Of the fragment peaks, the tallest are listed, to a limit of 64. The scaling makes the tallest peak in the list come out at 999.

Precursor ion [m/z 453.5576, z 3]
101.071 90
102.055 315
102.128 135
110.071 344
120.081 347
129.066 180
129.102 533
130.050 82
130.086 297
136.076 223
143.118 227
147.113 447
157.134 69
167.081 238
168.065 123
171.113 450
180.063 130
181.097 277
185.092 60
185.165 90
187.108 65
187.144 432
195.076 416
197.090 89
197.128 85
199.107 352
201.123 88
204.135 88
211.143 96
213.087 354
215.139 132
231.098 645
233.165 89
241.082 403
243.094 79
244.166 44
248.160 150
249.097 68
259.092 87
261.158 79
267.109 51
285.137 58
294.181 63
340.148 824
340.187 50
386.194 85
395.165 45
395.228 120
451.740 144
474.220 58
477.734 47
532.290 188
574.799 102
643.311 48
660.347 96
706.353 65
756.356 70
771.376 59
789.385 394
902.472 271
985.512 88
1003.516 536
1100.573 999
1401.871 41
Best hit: EEPTLEQHFTK, probability 99%
PTMs: none
Calculated monoisotopic mass: 1357.6514 Da
Cleavages seen: 9 of 10
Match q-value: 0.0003
Species: Danio rerio
Cleavage: one end was not made by the enzyme
Residues whose order the peaks leave open: none
Marked peaks: 1100.573 (y9+), 231.098 (a2+), 1003.516 (y8+), 129.102 (y1-H2O+), 171.113 (int PT-CO), 147.113 (y1+), 187.144 (int TL-CO), 241.082 (b2-H2O+), 789.385 (y6+), 199.107 (int PT), 120.081 (Imm-F), 110.071 (Imm-H), 102.055 (a1+), 130.086 (y1-NH3+), 181.097 (int PT-H2O), 902.472 (y7+), 532.290 (y4+), 248.160 (y2+), 451.740 (y7++), 215.139 (int TL), 395.228 (y3+), 660.347 (y5+), 101.071 (Imm-Q), 985.512 (y8-H2O+), 259.092 (b2+), 386.194 (y6-H2O++), 197.128 (int TL-H2O), 706.353 (int PTLEQH), 771.376 (y6-H2O+), 285.137 (int HF), 643.311 (y5-NH3+), 395.165 (int EQH)

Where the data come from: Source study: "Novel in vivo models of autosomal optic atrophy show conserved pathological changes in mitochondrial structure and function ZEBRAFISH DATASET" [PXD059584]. The origin of the sample is Danio rerio. Sample conditions: material: larval heads. Protein digestion was performed with trypsin. Instrument for these spectra: Q Exactive. Charge deconvolution was applied to those fragments whose charge was readable.